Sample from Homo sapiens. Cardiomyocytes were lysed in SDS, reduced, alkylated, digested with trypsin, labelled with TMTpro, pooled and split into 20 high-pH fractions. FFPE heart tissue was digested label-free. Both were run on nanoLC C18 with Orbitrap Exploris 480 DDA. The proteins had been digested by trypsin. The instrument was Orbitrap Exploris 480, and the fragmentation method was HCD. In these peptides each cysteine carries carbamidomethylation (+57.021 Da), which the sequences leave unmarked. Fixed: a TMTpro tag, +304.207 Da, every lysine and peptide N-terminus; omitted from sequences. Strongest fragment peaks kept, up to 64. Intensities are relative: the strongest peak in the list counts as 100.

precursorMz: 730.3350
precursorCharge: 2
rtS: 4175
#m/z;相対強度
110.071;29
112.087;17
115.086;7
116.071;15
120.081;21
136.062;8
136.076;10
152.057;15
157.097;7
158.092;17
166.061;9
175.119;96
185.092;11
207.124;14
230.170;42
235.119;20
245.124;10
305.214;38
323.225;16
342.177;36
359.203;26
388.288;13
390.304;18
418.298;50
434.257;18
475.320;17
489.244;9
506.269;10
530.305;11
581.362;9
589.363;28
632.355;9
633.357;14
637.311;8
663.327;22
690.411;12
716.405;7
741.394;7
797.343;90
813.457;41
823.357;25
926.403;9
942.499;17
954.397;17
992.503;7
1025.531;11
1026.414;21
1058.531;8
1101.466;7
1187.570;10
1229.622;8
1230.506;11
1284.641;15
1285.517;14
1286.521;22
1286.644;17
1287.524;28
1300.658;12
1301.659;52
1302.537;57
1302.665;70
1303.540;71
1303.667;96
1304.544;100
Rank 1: ENDCMFPSR
ID confidence: 99%
Lower-ranked matches: none in contention
Mods: only the fixed ones; Monoisotopic mass: 1458.6556 Da; Cleavages seen: 6 of 8; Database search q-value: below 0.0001; Organism: Homo sapiens; Order not shown by the fragments: N2-D3, P7-S8
Ion assignments:
175.119	y1
359.203	y3
506.269	y4
637.311	y5
797.343	y6
1026.414	y8
434.257	b1
663.327	b3
823.357	b4
954.397	b5
1101.466	b6
158.092	y1-17
245.124	y2-17
342.177	y3-17
489.244	y4-17
926.403	a5
112.087	R-17 immonium
120.081	F immonium
305.214	whole tag
Likely interfering peptide: IGNTEDGAPHKEDEPSVGQVAR (4+), giving b2 475.320, y5 530.305, b3 589.363, b4 690.411, y7 716.405, y8 813.457, y9 942.499